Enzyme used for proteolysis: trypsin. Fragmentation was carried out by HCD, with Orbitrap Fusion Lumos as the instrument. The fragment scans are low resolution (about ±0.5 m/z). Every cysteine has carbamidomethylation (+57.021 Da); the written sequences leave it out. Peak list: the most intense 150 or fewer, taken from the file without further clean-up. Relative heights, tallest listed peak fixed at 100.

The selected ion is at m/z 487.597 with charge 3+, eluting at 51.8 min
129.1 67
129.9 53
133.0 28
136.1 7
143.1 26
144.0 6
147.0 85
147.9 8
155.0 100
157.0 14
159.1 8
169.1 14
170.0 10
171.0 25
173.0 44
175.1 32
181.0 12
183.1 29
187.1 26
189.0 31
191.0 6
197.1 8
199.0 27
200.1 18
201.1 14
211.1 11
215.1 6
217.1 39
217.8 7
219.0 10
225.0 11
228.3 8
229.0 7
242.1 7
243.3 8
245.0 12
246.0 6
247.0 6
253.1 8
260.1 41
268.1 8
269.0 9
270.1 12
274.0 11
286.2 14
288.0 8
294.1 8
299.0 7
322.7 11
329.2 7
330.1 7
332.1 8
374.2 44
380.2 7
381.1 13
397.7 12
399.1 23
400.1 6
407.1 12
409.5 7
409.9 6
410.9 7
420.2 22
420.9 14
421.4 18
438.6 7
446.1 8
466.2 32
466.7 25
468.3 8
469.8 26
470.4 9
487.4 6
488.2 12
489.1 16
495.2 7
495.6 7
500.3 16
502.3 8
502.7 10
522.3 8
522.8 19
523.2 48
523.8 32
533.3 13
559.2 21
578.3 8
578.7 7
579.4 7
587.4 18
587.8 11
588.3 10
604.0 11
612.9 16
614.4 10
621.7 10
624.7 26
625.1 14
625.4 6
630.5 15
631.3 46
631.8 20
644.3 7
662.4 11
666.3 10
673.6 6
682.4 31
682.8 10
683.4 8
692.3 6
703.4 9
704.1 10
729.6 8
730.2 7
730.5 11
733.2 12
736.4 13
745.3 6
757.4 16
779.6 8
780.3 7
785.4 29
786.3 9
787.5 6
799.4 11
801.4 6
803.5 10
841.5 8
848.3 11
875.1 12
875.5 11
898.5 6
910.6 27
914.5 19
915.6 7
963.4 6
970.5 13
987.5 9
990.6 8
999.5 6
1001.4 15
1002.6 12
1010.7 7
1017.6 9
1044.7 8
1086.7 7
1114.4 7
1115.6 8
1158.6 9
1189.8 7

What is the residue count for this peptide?
A total of 12 residues.

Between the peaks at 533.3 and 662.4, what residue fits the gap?
Measured gap 129.1 versus residue mass 129.0: a match to glutamate (E).

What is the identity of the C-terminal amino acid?
Residue: lysine (K).

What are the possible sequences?
EASELLRELCIK
Assignment confidence: 99%
Competing matches: none

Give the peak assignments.
y1-H2O: 129.1
y1: 147.0
a2: 173.0
b2-H2O: 183.1
y2 or a3: 260.1
b3-H2O: 270.1
b4-H2O: 399.1
b4-H2O iso1: 400.1
y6(2+): 409.9
y3: 420.2
y7(2+): 466.2
y8(2+): 523.2
y4: 533.3
y9(2+): 587.4
y10(2+): 631.3
y5-H2O: 644.3
y5: 662.4
b7: 799.4
y8: 1044.7

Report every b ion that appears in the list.
b7.

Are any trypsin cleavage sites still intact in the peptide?
The missed-cleavage count is 1, with no cut after R7.

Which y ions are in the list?
y1, y3, y4, y5, y6, y7, y8, y9 and y10.